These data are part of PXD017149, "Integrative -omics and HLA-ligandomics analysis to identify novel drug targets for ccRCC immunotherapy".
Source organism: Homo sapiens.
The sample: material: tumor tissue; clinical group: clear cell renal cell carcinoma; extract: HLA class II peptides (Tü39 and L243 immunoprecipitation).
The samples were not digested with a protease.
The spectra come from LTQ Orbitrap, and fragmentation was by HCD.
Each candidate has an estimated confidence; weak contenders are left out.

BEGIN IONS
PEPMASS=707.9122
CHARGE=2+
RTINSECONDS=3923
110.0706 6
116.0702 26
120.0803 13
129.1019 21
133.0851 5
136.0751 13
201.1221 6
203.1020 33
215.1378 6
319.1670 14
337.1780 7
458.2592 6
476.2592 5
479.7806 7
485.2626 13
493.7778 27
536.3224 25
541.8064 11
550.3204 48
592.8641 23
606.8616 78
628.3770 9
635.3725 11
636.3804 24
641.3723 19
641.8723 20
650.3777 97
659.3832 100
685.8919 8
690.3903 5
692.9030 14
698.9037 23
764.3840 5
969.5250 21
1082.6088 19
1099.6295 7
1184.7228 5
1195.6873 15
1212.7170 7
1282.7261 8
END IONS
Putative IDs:
#1 GPRRYTIAALLSP | fairly confident, 90%
PTMs: none
Theoretical neutral mass: 1413.8092 Da
Precursor mass error: +0.4 ppm
Matched intensity: 63%
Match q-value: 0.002
Order not shown by the fragments: G1-A8
Matched peaks: 650.38 -> b12++, 606.86 -> b11++, 550.32 -> b10++, 203.10 -> y2, 493.78 -> b9++, 116.07 -> y1, 698.90 -> p-H2O++, 969.53 -> b9-NH3, 641.87 -> b12-H2O++ M+1, 641.37 -> b12-H2O++, 1082.61 -> b10-NH3, 1195.69 -> b11-NH3, 136.08 -> immonium Y, 485.26 -> b9-NH3++, 541.81 -> b10-NH3++, 1282.73 -> b12-NH3, 1212.72 -> b11, 1099.63 -> b10, 201.12 -> int. LS, 215.14 -> int. TI, 458.26 -> b8++, 1184.72 -> a11